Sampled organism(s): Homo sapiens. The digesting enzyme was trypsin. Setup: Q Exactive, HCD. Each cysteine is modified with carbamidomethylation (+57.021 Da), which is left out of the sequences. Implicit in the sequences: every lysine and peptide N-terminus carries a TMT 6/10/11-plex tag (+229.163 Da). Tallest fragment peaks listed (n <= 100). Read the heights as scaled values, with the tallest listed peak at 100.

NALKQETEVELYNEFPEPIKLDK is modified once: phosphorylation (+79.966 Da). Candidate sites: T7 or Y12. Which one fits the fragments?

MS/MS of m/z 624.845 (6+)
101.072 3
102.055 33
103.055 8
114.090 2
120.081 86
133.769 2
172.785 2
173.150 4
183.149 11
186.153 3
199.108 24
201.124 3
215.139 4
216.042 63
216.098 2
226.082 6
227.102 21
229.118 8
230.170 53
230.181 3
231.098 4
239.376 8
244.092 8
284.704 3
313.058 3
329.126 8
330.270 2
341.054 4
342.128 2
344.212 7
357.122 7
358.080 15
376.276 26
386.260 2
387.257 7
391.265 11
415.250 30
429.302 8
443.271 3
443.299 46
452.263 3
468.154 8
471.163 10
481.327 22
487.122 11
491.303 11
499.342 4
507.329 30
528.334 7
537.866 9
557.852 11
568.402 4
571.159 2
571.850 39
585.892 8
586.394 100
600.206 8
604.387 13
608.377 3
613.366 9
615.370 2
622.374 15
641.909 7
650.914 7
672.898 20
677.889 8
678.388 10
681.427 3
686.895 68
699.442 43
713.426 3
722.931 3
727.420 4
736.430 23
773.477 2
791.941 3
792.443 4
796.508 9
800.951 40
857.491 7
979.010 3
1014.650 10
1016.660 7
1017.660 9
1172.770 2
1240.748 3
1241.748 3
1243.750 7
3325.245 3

The modification is located at Y12, i.e. NALKQETEVELY[Phospho]NEFPEPIKLDK. It is Y12, and not T7, that fits b8²⁺ at 686.895, b9²⁺ at 736.430 and b10²⁺ at 800.951.

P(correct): 99%
Matched peaks: 101.072 -> immonium Q | 102.055 -> immonium E | 120.081 -> immonium F | 199.108 -> int. PE-CO | 201.124 -> int. EV-CO | 216.042 -> immonium Y(ph) | 216.098 -> int. NE-CO | 226.082 -> int. NE-H2O | 227.102 -> int. PE | 229.118 -> int. EV | 230.170 -> whole tag | 231.098 -> int. ET | 244.092 -> int. NE | 329.126 -> int. LY[Phospho]-CO | 344.212 -> b1 | 357.122 -> int. LY[Phospho] | 358.080 -> int. Y[Phospho]N | 376.276 -> y1 | 387.257 -> a2 | 391.265 -> y6³⁺ | 415.250 -> b2 | 443.299 -> b4²⁺ | 471.163 -> int. LY[Phospho]N | 481.327 -> y4²⁺ | 487.122 -> int. Y[Phospho]NE | 491.303 -> y2 | 507.329 -> b5²⁺ | 528.334 -> b3 | 537.866 -> y5²⁺ | 568.402 -> int. PIK | 571.850 -> b6²⁺ | 586.394 -> y6²⁺ | 600.206 -> int. ELY[Phospho]N | 604.387 -> y3 | 613.366 -> b7-H2O²⁺ | 615.370 -> int. KQE | 622.374 -> b7²⁺ | 641.909 -> y7-H2O²⁺ | 650.914 -> y7²⁺ | 677.889 -> b8-H2O²⁺ | 678.388 -> b8-NH3²⁺ | 686.895 -> b8²⁺ | 699.442 -> y8²⁺ | 727.420 -> b9-H2O²⁺ | 736.430 -> b9²⁺ | 791.941 -> b10-H2O²⁺ | 792.443 -> b10-NH3²⁺ | 796.508 -> int. PIKLD | 800.951 -> b10²⁺ | 857.491 -> b11²⁺ | 979.010 -> b12²⁺ | 1243.750 -> b7